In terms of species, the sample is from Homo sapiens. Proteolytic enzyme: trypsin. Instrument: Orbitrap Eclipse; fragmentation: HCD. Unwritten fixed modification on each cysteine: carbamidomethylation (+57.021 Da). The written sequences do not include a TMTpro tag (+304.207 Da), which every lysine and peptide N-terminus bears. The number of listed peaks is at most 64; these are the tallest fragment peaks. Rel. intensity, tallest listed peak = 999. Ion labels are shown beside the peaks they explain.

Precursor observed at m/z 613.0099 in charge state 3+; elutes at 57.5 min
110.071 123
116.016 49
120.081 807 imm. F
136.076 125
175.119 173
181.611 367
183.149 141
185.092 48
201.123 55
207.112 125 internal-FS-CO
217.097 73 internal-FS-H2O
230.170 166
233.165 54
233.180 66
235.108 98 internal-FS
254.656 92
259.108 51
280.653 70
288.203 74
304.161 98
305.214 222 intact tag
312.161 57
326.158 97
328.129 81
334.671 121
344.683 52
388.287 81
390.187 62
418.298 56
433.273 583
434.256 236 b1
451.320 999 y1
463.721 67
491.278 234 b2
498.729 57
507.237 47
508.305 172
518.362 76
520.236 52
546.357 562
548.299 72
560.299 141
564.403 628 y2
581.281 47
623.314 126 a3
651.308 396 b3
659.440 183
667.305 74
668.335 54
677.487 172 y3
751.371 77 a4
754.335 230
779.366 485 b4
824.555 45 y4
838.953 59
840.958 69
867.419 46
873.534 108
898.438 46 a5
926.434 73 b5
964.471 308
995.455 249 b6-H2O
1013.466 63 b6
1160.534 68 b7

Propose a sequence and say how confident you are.
EGCQFSFLLK
Assignment confidence: very high

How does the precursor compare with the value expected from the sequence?
The deviation from the calculated m/z of 613.0106 is -1.2 ppm.

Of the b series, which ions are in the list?
b1, b2, b3, b4, b5, b6 and b7.

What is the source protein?
Zinc finger protein castor homolog 1 (CASZ1, Q86V15), residues 1305 to 1314.

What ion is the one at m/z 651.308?
m/z 651.308 represents b3, namely the first 3 residues (EGC), charge 1+.